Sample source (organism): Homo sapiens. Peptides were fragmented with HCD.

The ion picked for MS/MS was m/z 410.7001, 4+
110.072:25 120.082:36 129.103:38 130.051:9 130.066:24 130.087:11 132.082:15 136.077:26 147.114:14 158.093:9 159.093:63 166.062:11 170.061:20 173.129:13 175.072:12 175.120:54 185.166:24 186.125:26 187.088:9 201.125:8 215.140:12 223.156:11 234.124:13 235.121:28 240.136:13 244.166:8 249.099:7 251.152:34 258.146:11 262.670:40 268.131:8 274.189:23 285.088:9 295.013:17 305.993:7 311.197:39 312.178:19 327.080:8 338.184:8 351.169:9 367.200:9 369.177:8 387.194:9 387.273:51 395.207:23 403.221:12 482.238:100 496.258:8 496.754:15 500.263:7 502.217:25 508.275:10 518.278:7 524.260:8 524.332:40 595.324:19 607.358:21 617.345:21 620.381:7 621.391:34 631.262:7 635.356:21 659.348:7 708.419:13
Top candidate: KEEDEWDSPHIVR
How sure: very high
PTMs: none; Molecular formula: C71H106N20O25; Monoisotopic mass: 1638.7638 Da; Precursor mass error: +4.6 ppm; Protein's organism: Homo sapiens; Precursor neutral mass: 1638.771 Da; Order taken from the database: K1-E2, W6-D7
Fragment matches: 159.093 (imm(W)) | 175.120 (y1) | 387.273 (y3) | 524.332 (y4) | 262.670 (y4++) | 311.197 (y5++) | 621.391 (y5) | 502.217 (b4) | 110.072 (imm(H)) | 274.189 (y2) | 496.754 (y8-NH3++) | 240.136 (b2-H2O) | 708.419 (y6) | 403.221 (y7-H2O++) | 258.146 (b2) | 158.093 (y1-NH3) | 387.194 (b3) | 369.177 (b3-H2O) | 496.258 (y8-H2O++) | 631.262 (b5)